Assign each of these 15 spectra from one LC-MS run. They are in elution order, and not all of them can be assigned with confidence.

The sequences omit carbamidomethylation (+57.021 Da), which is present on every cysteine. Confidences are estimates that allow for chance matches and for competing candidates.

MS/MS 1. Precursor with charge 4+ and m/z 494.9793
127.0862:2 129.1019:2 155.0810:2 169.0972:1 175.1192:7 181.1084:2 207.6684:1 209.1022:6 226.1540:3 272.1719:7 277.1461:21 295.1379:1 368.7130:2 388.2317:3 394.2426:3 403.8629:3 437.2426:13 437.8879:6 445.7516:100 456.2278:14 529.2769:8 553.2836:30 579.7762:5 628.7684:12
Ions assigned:
y1: 175.1192
y4: 456.2278
y5: 553.2836
y5^2: 277.1461
b2: 209.1022
b12^2: 628.7684
b12-H3PO4^2: 579.7762
a2: 181.1084
int. PKPA: 394.2426
Candidates, best first:
  HASSSPES[+79.9663]PKPAPAPGSHR, 0.45
  HASSS[+79.9663]PESPKPAPAPGSHR, 0.30
  HAS[+79.9663]SSPESPKPAPAPGSHR, 0.05
  HASS[+79.9663]SPESPKPAPAPGSHR, 0.05
The fragments leave the site open.
Taxon: Homo sapiens

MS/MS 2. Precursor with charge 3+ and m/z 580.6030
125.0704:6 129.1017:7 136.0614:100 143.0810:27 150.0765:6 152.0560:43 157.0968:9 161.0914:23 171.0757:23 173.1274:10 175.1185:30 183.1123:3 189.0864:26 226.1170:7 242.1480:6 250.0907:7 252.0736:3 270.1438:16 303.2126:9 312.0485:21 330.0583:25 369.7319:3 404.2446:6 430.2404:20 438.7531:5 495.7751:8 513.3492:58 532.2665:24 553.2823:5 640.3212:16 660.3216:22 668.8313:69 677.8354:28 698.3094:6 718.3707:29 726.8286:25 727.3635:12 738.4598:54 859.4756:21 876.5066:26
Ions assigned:
y1: 175.1185
y2: 303.2126
y4: 513.3492
y6: 738.4598
y6^2: 369.7319
y12^2: 698.3094
y13^2: 726.8286
b2: 189.0864
y7-H3PO4^2: 404.2446
y13-H3PO4^2: 677.8354
b2-H2O: 171.0757
b3-H2O: 270.1438
a2: 161.0914
Candidates, best first:
  STVGSSDNSS[+79.9663]PQPLKR, 0.95
Formula: C67H115N22O30P; Calculated monoisotopic mass: 1738.7887 Da; Backbone bonds with an ion: 7 of 15; Taxon: Homo sapiens

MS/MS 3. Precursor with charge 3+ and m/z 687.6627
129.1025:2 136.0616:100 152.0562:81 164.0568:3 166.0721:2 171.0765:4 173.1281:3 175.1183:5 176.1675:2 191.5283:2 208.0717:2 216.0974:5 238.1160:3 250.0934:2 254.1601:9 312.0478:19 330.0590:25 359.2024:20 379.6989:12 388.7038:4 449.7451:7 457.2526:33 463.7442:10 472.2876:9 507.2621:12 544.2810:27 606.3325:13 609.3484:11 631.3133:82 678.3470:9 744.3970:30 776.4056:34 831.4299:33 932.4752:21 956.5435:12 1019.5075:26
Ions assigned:
y1: 175.1183
y4: 457.2526
y5: 544.2810
y6: 631.3133
y7: 744.3970
y8: 831.4299
y9: 932.4752
y10: 1019.5075
b2: 254.1601
b6: 606.3325
b8-H3PO4: 776.4056
b8-H3PO4^2: 388.7038
Candidates, best first:
  RPPGPTTS[+79.9663]PASTSLSSPGQR, 0.80
  RPPGPTT[+79.9663]SPASTSLSSPGQR, 0.20
The fragments leave the site open.
Taxon: Homo sapiens

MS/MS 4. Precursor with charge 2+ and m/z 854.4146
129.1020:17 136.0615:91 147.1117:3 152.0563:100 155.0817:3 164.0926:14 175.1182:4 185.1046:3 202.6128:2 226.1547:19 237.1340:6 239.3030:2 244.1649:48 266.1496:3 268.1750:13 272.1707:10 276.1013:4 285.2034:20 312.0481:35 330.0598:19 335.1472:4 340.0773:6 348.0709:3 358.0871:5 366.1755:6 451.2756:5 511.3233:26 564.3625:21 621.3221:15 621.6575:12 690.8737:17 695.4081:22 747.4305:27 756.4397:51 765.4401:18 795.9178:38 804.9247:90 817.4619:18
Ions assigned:
y1: 147.1117
y2: 244.1649
y5: 511.3233
y7: 695.4081
b2: 285.2034
y1-H2O: 129.1020
y2-H2O: 226.1547
b2-NH3: 268.1750
b4-H3PO4: 451.2756
b5-H3PO4: 564.3625
Candidates, best first:
  KRPS[+79.9663]LPSS[+79.9663]PSPGLPK, 0.65
  KRPS[+79.9663]LPS[+79.9663]SPSPGLPK, 0.25
  KRPSLPS[+79.9663]S[+79.9663]PSPGLPK, 0.05
The fragments leave the site open.
Taxon: Homo sapiens

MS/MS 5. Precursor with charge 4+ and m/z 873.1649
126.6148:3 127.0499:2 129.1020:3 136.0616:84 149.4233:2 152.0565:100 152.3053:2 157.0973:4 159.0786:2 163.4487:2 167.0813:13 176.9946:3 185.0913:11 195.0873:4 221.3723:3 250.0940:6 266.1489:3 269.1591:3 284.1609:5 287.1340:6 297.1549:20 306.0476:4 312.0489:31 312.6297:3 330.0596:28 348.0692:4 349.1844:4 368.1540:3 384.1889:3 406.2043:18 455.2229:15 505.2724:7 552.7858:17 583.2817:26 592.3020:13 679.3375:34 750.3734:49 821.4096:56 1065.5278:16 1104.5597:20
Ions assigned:
y3: 349.1844
y4: 406.2043
y5: 505.2724
y6: 592.3020
y7: 679.3375
y8: 750.3734
y9: 821.4096
y12: 1104.5597
y12^2: 552.7858
b2: 159.0786
b3: 287.1340
b4: 384.1889
b5: 455.2229
b6: 583.2817
y22-H3PO4^2: 1065.5278
int. VG-CO: 129.1020
int. VG: 157.0973
int. PS-H2O: 167.0813
int. PS: 185.0913
int. PAP: 266.1489
int. PSV: 284.1609
int. QPA: 297.1549
Candidates, best first:
  TGQPAQPAPSAQQPPRPPAS[+79.9663]PDEPSVAASSVGSSR, 0.90
Formula: C143H230N45O55P; Calculated monoisotopic mass: 3488.6322 Da; Backbone bonds with an ion: 13 of 34; Taxon: Homo sapiens

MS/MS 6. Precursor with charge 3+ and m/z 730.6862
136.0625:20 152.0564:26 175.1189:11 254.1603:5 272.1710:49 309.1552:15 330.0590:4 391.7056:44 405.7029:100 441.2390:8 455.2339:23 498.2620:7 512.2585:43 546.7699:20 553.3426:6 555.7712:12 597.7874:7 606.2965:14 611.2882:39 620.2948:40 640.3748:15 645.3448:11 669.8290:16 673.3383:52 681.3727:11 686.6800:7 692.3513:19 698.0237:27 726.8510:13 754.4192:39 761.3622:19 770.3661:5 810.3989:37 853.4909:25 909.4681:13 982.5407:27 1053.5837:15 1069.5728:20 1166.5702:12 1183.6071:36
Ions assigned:
y1: 175.1189
y2: 272.1710
b2: 254.1603
b6: 673.3383
b7: 810.3989
b7^2: 405.7029
b8: 909.4681
b8^2: 455.2339
b9^2: 512.2585
b10^2: 555.7712
b11^2: 620.2948
b12^2: 669.8290
b13^2: 726.8510
b14^2: 770.3661
y5-H3PO4: 553.3426
y6-H3PO4: 640.3748
y7-H3PO4: 754.4192
y8-H3PO4: 853.4909
y11-H3PO4: 1183.6071
b10-H2O^2: 546.7699
b11-H2O^2: 611.2882
b14-H2O^2: 761.3622
a6: 645.3448
p-H3PO4^3: 698.0237
Candidates, best first:
  RPGQSFHVNSEVNSVLS[+79.9663]PR, 0.98
Formula: C90H145N30O32P; Calculated monoisotopic mass: 2189.0379 Da; Backbone bonds with an ion: 12 of 18; Taxon: Homo sapiens

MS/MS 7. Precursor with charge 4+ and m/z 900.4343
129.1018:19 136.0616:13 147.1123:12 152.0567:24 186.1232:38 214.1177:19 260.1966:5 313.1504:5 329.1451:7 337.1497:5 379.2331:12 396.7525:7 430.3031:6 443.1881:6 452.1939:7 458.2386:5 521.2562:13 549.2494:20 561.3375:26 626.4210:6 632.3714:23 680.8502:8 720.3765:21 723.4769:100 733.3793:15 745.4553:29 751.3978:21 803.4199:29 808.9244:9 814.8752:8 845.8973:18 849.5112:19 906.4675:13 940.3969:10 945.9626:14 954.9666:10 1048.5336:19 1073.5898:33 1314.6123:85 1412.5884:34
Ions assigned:
y1: 147.1123
y2: 260.1966
y4: 430.3031
y6: 626.4210
y7: 723.4769
y10: 1048.5336
y13^2: 680.8502
y18^2: 954.9666
b7: 751.3978
b17^2: 845.8973
y1-H2O: 129.1018
y8-H3PO4^2: 396.7525
y9-H3PO4: 849.5112
y16-H3PO4^2: 808.9244
y18-H2O^2: 945.9626
b7-H2O: 733.3793
int. PSQ: 313.1504
int. PPLA: 379.2331
int. PPPC: 452.1939
int. PPPPC: 549.2494
Candidates, best first:
  EDKPPLAPSGGTEGPEQPPPPCPSQTGS[+79.9663]PPVGLIK, 0.90
Formula: C154H245N40O55PS; Calculated monoisotopic mass: 3597.7062 Da; Backbone bonds with an ion: 9 of 34; Taxon: Homo sapiens

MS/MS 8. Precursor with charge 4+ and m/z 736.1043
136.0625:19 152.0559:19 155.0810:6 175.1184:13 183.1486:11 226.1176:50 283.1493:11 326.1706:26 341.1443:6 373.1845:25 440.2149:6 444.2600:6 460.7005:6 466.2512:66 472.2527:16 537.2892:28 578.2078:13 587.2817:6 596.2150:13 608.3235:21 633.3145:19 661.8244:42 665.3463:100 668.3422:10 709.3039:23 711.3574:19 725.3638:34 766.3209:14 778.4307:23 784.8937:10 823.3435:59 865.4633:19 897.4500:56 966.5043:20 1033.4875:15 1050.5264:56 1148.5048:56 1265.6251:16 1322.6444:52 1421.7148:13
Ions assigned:
y1: 175.1184
y4: 466.2512
y5: 537.2892
y6: 608.3235
y7: 665.3463
y8: 778.4307
y9: 865.4633
y10: 966.5043
y13: 1265.6251
y13^2: 633.3145
y14: 1322.6444
y14^2: 661.8244
y15: 1421.7148
y15^2: 711.3574
y16^2: 784.8937
y18^2: 897.4500
b6: 596.2150
b7: 709.3039
b8: 766.3209
b9: 823.3435
b10^2: 460.7005
b11: 1033.4875
b12: 1148.5048
b3-H3PO4: 283.1493
b6-H2O: 578.2078
b8-H3PO4: 668.3422
b9-H3PO4: 725.3638
b12-H3PO4: 1050.5264
int. GP: 155.0810
int. PQ: 226.1176
int. PLD: 326.1706
int. DPQ: 341.1443
int. PQF: 373.1845
int. PQFV: 472.2527
Candidates, best first:
  RGS[+79.9663]GSALGGPLDPQFVGPSDTSLGAAPGHR, 0.85
  RGSGS[+79.9663]ALGGPLDPQFVGPSDTSLGAAPGHR, 0.15
The fragments leave the site open.
Formula: C122H194N39O44P; Calculated monoisotopic mass: 2940.3879 Da; Backbone bonds with an ion: 19 of 29; Taxon: Homo sapiens

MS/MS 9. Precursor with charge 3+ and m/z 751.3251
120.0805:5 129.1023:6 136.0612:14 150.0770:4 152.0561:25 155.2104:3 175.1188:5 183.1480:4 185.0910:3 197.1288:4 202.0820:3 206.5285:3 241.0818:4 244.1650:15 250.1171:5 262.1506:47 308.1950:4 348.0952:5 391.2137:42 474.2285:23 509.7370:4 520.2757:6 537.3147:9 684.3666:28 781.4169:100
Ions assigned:
y1: 175.1188
y2: 262.1506
y4: 474.2285
y6: 684.3666
y7: 781.4169
y7^2: 391.2137
b2: 185.0910
b3-H2O: 348.0952
int. SN: 202.0820
int. PPI: 308.1950
int. PPIPD: 520.2757
Candidates, best first:
  SPT[+79.9663]PPSSAGLGSNS[+79.9663]APPIPDSR, 0.20
  S[+79.9663]PT[+79.9663]PPSSAGLGSNSAPPIPDSR, 0.20
  SPT[+79.9663]PPSSAGLGS[+79.9663]NSAPPIPDSR, 0.15
  S[+79.9663]PTPPSSAGLGSNS[+79.9663]APPIPDSR, 0.10
The fragments leave the site open.

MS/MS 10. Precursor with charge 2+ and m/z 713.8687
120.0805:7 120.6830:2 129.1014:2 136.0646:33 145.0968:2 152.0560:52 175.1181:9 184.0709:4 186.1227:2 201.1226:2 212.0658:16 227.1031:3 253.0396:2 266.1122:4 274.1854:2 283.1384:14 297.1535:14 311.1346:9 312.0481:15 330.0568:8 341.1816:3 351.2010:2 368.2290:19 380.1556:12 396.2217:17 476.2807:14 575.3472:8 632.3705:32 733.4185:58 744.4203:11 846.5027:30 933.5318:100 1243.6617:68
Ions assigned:
y1: 175.1181
y4: 476.2807
y5: 575.3472
y6: 632.3705
y7: 733.4185
y8: 846.5027
y9: 933.5318
b3-H3PO4: 297.1535
b4-H3PO4: 396.2217
int. SL: 201.1226
Candidates, best first:
  LS[+79.9663]NVSLTGVSTIR, 0.99
Formula: C57H104N17O23P; Calculated monoisotopic mass: 1425.7229 Da; Backbone bonds with an ion: 7 of 12; Taxon: Homo sapiens

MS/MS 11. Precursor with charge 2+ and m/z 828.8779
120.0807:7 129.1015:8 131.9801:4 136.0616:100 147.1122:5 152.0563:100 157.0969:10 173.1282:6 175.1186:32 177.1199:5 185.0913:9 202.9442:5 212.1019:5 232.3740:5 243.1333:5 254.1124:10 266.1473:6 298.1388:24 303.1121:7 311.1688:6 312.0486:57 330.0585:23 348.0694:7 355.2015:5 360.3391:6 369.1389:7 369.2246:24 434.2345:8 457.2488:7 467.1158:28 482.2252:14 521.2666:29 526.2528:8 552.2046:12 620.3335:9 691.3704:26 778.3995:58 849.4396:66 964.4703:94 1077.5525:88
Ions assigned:
y1: 175.1186
y4: 434.2345
y5: 521.2666
y6: 620.3335
y7: 691.3704
y8: 778.3995
y9: 849.4396
y10: 964.4703
y11: 1077.5525
b2: 185.0913
b4: 467.1158
b3-H3PO4: 254.1124
b4-H3PO4: 369.1389
b5-H3PO4: 482.2252
a2: 157.0969
Candidates, best first:
  SPS[+79.9663]DLLDASAVSATSR, 0.65
  S[+79.9663]PSDLLDASAVSATSR, 0.35
The fragments leave the site open.
Taxon: Homo sapiens

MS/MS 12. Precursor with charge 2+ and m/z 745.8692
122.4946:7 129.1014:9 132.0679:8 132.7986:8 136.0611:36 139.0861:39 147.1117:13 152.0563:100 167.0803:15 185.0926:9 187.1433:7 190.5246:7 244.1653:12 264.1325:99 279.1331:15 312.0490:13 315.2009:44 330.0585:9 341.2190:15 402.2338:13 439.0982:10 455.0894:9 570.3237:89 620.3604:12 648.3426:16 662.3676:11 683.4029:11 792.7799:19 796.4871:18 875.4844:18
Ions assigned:
y1: 147.1117
y3: 315.2009
y4: 402.2338
y6: 570.3237
y7: 683.4029
y8: 796.4871
y13^2: 662.3676
y1-H2O: 129.1014
b2-H3PO4: 167.0803
b3-H3PO4: 264.1325
int. SP: 185.0926
Candidates, best first:
  S[+79.9663]PPTTMLLPASPAK, 0.95
Formula: C63H108N15O22PS; Calculated monoisotopic mass: 1489.7252 Da; Backbone bonds with an ion: 7 of 13; Taxon: Homo sapiens

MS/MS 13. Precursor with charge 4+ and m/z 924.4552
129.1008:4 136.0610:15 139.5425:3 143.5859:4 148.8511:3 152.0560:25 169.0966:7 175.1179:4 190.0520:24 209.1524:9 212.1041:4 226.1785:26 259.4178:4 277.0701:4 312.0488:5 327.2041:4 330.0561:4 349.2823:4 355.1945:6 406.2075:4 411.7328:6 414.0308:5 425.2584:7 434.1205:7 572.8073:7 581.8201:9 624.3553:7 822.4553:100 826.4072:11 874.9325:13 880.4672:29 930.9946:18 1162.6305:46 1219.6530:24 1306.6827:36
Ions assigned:
y1: 175.1179
y3: 425.2584
y5: 624.3553
y7: 822.4553
y7^2: 411.7328
y11: 1162.6305
y11^2: 581.8201
y12: 1219.6530
y13: 1306.6827
y18^2: 880.4672
y19^2: 930.9946
y11-H2O^2: 572.8073
int. PA: 169.0966
int. PTGV: 355.1945
Candidates, best first:
  AHSS[+79.9663]PASLQLGAVS[+79.9663]PGTLTPTGVVSGPAATPTAQHLR, 0.40
  AHS[+79.9663]SPASLQLGAVS[+79.9663]PGTLTPTGVVSGPAATPTAQHLR, 0.15
  AHSSPAS[+79.9663]LQLGAVS[+79.9663]PGTLTPTGVVSGPAATPTAQHLR, 0.10
  AHS[+79.9663]S[+79.9663]PASLQLGAVSPGTLTPTGVVSGPAATPTAQHLR, 0.05
The fragments leave the site open.

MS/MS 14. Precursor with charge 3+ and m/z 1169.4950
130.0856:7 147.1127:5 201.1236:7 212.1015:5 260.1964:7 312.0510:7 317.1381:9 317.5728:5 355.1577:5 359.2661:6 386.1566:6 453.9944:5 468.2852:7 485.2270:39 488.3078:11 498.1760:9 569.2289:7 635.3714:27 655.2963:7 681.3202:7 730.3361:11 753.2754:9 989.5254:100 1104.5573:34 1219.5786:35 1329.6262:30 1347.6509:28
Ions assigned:
y1: 147.1127
y2: 260.1964
y3: 359.2661
y4: 488.3078
y5: 635.3714
y8: 989.5254
y9: 1104.5573
y10: 1219.5786
y11: 1347.6509
b2: 317.1381
y1-NH3: 130.0856
y11-H2O: 1329.6262
b3-H3PO4: 386.1566
b4-H3PO4: 485.2270
b6-H3PO4: 753.2754
int. VT: 201.1236
int. PEQ: 355.1577
int. PEQFEV: 730.3361
Candidates, best first:
  RCS[+79.9663]VTS[+79.9663]MESTVSSGTQTTVQDDPEQFEVIK, 0.20
  RCS[+79.9663]VT[+79.9663]SMESTVSSGTQTTVQDDPEQFEVIK, 0.10
  RCS[+79.9663]VTSMESTVS[+79.9663]SGTQTTVQDDPEQFEVIK, 0.10
  RCS[+79.9663]VTSMESTVSS[+79.9663]GTQTTVQDDPEQFEVIK, 0.10
The fragments leave the site open.

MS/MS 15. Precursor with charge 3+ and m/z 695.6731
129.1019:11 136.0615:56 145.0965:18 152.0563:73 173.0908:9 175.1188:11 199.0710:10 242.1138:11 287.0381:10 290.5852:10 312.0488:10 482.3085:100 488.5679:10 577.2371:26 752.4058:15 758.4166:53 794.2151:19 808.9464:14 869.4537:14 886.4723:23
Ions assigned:
y1: 175.1188
y4: 482.3085
y6: 758.4166
y7: 886.4723
y12^2: 752.4058
y13^2: 808.9464
b2: 173.0908
y7-NH3: 869.4537
b3-H3PO4: 242.1138
a2: 145.0965
Candidates, best first:
  TAS[+79.9663]EINFDKLQFEPPLR, 0.85
  T[+79.9663]ASEINFDKLQFEPPLR, 0.10
The fragments leave the site open.
Formula: C91H142N23O31P; Calculated monoisotopic mass: 2083.9980 Da; Backbone bonds with an ion: 7 of 16; Taxon: Homo sapiens

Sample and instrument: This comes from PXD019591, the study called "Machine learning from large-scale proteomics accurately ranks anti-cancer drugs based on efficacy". The origin of the sample is Homo sapiens. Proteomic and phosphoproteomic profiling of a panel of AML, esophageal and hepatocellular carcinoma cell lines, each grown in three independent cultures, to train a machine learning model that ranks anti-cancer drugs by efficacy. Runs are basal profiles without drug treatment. The sample: material: cancer cell line. Protease used: trypsin. Data were collected on Q Exactive Plus.